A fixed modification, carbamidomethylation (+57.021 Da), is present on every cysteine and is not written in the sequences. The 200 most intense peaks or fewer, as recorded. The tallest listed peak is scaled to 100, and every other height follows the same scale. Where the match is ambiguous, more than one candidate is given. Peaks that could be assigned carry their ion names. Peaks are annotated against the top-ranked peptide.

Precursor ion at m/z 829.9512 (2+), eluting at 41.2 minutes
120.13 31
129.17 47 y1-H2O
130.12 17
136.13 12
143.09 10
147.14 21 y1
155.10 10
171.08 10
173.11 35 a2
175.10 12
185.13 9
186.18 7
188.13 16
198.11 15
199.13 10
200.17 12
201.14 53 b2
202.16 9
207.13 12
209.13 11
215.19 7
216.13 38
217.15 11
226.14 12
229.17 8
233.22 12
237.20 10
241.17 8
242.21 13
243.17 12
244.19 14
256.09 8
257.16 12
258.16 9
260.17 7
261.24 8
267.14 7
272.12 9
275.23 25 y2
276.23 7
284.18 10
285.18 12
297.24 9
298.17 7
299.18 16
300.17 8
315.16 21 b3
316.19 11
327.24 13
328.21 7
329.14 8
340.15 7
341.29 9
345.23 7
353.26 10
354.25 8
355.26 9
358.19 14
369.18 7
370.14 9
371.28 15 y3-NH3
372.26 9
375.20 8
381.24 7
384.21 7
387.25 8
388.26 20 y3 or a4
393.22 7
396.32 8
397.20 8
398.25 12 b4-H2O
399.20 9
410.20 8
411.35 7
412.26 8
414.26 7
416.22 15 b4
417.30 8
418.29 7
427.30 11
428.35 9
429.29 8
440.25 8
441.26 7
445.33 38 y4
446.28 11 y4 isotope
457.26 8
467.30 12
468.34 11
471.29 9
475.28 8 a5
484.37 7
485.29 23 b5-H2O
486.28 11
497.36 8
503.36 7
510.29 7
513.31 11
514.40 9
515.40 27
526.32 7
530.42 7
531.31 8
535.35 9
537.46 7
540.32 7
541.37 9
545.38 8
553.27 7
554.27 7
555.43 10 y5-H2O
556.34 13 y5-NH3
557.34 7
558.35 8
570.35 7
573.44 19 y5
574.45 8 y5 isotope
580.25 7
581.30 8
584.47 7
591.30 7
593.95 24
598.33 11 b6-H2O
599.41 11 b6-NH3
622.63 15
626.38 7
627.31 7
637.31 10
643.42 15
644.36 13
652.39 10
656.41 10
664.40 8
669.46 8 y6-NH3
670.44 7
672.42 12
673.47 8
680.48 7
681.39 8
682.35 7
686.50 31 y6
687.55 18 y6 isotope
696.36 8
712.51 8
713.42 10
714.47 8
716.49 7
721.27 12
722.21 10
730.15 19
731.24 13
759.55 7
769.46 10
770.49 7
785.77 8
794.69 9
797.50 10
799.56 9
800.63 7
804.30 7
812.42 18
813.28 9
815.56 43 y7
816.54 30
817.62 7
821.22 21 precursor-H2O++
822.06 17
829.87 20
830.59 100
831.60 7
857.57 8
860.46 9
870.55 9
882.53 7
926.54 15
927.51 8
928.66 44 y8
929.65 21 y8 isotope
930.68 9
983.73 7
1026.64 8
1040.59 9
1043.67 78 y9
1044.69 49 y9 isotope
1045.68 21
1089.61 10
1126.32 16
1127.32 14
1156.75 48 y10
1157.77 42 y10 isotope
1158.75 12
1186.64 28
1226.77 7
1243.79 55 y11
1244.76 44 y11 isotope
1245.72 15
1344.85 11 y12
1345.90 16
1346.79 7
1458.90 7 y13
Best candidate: AENTSLDIELQGLKK (confidence 99%)
Mods: none
Elemental formula: C71H123N19O26
Monoisotopic mass: 1657.8887 Da
Error: -0.5 ppm
Intensity explained: 34%
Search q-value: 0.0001
Organism: Exaiptasia diaphana
Measured neutral mass: 1657.888 Da
Stretches of unproven order: A1-E2, G12-L13

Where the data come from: Sample source (organism): Exaiptasia diaphana. Experimental condition: material: host tissue fraction (symbionts removed). The digesting enzyme was trypsin. Peptides were fragmented with HCD and the spectra were recorded on Orbitrap Fusion Lumos. MS2 resolution: low (0.5 m/z tolerance).